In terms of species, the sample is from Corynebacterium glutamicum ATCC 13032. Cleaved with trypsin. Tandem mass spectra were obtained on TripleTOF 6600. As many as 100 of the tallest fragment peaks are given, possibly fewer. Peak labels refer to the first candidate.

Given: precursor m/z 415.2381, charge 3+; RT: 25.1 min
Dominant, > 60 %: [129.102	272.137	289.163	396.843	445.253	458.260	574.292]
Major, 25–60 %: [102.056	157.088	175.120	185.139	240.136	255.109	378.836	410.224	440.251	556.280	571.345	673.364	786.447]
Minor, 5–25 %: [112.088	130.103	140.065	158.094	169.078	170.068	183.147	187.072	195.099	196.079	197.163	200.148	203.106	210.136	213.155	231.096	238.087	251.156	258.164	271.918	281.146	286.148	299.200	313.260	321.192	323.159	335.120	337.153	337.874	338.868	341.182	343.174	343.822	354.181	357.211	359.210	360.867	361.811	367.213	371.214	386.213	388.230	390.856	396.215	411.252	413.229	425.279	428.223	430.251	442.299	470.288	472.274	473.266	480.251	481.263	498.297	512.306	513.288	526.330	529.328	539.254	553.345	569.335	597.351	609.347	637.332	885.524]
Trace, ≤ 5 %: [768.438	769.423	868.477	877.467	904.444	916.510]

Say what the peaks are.
y1 +R 175.120
y2 +N 289.163
y3 +V 388.230
y4 +G 445.253
y5 +E 574.292
y6 +V 673.364
y7 +L 786.447
y8 +V 885.524
b2 +TE 231.096
b4 +KV 458.260
b5 +L 571.345
y1-NH3 158.094
y2-NH3 272.137
y4-NH3 428.223
y5-H2O 556.280
y7-H2O 768.438
y7-NH3 769.423
y8-NH3 868.477
y9-H2O^2 498.297
b3-H2O 341.182
b4-H2O 440.251
b5-H2O 553.345
a2 203.106
internal EG 187.072
internal EKV 357.211
imm(E) 102.056
imm(R-NH3) 112.088

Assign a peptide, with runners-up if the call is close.
TEKVLVEGVNR (confident)

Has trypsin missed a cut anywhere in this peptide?
Missed sites: 1, after K3.

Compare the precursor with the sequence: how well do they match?
Calculated m/z 415.2383 implies an error of -0.6 ppm.

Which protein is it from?
Large ribosomal subunit protein uL24 (rplX, Q8NSZ3), residues 30 to 40.

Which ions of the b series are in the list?
b2, b4 and b5.